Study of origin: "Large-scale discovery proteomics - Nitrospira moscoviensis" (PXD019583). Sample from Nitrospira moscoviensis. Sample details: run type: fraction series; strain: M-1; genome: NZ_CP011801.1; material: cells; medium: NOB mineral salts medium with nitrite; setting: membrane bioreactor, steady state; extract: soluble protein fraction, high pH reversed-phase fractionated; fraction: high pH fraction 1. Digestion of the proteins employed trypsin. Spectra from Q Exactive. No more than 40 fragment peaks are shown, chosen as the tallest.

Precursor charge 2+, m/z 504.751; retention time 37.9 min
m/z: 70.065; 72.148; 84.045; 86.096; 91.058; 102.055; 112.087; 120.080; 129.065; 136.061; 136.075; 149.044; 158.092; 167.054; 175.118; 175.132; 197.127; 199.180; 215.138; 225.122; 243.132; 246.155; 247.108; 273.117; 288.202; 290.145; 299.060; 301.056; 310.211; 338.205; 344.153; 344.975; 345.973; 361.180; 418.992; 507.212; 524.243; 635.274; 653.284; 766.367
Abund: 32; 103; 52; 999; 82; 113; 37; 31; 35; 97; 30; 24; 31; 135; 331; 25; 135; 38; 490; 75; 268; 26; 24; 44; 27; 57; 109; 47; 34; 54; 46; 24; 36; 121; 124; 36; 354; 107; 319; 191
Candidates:
1. ELIEYADR [high]
Modifications: none; Elemental formula: C44H69N11O16; Intensity explained: 76%; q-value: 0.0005; Residues whose order the peaks leave open: E1-L2
Peak labels: 84.045 -> Imm-E-H2O | 86.096 -> Imm-L/I | 102.055 -> a1 | 112.087 -> Imm-R-NH3 | 136.075 -> Imm-Y | 158.092 -> y1-NH3 | 175.118 -> y1 | 215.138 -> a2 | 225.122 -> b2-H2O | 243.132 -> b2 | 273.117 -> y2-NH3 | 290.145 -> y2 | 338.205 -> b3-H2O | 344.153 -> y3-NH3 | 361.180 -> y3 | 507.212 -> y4-NH3 | 524.243 -> y4 | 635.274 -> y5-H2O | 653.284 -> y5 | 766.367 -> y6